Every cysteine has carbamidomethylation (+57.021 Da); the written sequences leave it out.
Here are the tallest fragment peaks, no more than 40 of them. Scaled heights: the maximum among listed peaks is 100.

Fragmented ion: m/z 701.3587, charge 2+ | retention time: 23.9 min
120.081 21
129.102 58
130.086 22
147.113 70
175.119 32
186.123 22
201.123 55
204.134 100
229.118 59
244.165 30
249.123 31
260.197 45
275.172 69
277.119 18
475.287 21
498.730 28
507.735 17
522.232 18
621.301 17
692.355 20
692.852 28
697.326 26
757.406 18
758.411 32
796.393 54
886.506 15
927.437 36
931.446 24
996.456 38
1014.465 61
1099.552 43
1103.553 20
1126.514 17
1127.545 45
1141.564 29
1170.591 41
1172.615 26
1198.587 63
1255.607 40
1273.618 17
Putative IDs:
1) RPGEEGAVMSLAGK (confidence 0.99)
Precursor mass error: -3.8 ppm
Bonds covered: 7 of 13
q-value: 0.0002
Measured neutral mass: 1400.703 Da
Order taken from the database: R1-A7
Peaks accounted for:
204.134	y(2)
147.113	y(1)
275.172	y(3)
1198.587	b(12)
1014.465	b(10)
129.102	y(1)-H2O
201.123	internal-SL
796.393	b(8)
1127.545	b(11)
1099.552	a(11)
1170.591	a(12)
1255.607	b(13)
996.456	b(10)-H2O
927.437	b(9)
692.852	prec-NH3^2+
498.730	b(10)-H2O^2+
697.326	b(7)
130.086	y(1)-NH3
186.123	y(2)-H2O
475.287	y(5)
692.355	prec-H2O^2+
507.735	b(10)^2+

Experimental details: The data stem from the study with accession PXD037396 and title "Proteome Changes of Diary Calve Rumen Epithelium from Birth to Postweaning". Sampled organism(s): Bos taurus. The digestion used trypsin. The fragmentation method was HCD, and the measurements were made on Q Exactive HF.